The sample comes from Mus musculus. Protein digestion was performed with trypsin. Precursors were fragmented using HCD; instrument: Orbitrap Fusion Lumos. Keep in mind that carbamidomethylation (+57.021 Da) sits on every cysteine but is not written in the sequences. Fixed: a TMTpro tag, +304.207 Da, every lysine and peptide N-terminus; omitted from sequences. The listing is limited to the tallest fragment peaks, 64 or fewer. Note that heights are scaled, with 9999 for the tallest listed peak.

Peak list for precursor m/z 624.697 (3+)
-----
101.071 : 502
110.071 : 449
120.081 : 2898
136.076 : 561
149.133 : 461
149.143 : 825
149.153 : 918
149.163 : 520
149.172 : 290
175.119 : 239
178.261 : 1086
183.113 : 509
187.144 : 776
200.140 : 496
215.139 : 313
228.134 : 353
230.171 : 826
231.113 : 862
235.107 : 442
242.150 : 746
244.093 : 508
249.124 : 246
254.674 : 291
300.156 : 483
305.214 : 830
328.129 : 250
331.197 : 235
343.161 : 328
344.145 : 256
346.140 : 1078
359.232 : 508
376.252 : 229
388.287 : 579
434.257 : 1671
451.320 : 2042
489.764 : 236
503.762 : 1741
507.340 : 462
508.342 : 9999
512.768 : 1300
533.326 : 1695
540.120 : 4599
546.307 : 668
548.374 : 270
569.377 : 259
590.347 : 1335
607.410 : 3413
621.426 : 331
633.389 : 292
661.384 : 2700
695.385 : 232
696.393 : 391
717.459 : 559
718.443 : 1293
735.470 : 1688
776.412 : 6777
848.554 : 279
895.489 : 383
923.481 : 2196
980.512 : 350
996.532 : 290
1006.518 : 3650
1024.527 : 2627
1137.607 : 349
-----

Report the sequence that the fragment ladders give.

Since the precursor at m/z 624.697 has charge 3+, its neutral mass is 1871.069 Da.

y series | from C-terminus | start H2O + H+ (19.018):
y1 451.320: +432.302 = K(+304.21)
y2 508.342: +57.022 = G
y3 607.410: +99.068 = V
y4 735.470: +128.060 = Q
y5 848.554: +113.084 = L/I
Final y -> MH+: 1023.52 = an unread stretch

From a start of one proton (1.007), the b ions read from the N-terminal end:
b1 434.257: +433.250 = E with the terminal +304.21
b2 533.326: +99.069 = V
b3 590.347: +57.021 = G
b4 661.384: +71.037 = A
b5 776.412: +115.028 = D
b6 923.481: +147.069 = F
b7 1024.527: +101.046 = T
b8 1137.607: +113.080 = L/I

Peptide match EVGADFTIQVGK; calc. mass 1871.065 Da. Note that the steps do not separate L from I.

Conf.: 99%
Labelled peaks:
- 508.342: y2
- 776.412: b5
- 1006.518: b7-H2O
- 607.410: y3
- 120.081: Imm-F
- 661.384: b4
- 1024.527: b7
- 923.481: b6
- 451.320: y1
- 533.326: b2
- 735.470: y4
- 434.257: b1
- 590.347: b3
- 718.443: y4-NH3
- 231.113: internal FT-H2O
- 305.214: cleaved tag
- 187.144: internal TI-CO
- 242.150: internal IQ
- 717.459: y4-H2O
- 244.093: internal GAD
- 101.071: Imm-Q
- 200.140: internal QV-CO
- 895.489: a6
- 228.134: internal QV
- 1137.607: b8
- 343.161: internal VGAD
- 215.139: internal TI
- 633.389: a4
- 254.674: y2 2+
- 996.532: a7
- 848.554: y5
- 249.124: internal FT